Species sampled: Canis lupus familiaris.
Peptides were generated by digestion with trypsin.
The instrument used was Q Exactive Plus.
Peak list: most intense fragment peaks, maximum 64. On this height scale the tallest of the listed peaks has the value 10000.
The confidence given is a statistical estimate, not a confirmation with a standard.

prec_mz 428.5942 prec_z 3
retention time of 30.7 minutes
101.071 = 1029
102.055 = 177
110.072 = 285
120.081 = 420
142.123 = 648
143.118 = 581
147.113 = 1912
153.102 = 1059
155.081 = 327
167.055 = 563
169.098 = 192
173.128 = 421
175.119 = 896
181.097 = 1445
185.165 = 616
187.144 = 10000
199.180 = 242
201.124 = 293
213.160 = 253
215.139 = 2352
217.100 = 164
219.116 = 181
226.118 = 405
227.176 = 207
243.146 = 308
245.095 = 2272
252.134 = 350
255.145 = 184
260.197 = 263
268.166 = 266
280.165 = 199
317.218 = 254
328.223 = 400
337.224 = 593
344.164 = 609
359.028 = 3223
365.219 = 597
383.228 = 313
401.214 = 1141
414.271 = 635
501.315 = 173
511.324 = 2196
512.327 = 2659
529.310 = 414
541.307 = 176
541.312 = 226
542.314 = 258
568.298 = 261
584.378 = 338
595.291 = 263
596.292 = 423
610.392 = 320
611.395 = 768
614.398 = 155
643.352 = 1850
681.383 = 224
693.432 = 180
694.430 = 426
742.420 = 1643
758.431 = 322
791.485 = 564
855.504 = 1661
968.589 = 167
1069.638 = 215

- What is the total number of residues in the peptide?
  11 residues long.

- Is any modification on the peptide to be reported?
  No, nothing to report.

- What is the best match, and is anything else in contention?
  1) TITILVNKPER 0.99

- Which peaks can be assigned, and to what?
  y1 +R (175.119), y3 +PE (401.214), y4 +K (529.310), y5 +N (643.352), y6 +V (742.420), y7 +L (855.504), y8 +I (968.589), y9 +T (1069.638), b2 +TI (215.139), a2 (187.144), internal ITI (328.223), imm(E) (102.055)

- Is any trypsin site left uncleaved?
  No site was missed.

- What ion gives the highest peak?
  The signal at m/z 187.144 corresponds to a2, namely the first 2 residues (TI), charge 1+, minus CO.

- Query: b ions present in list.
  b2.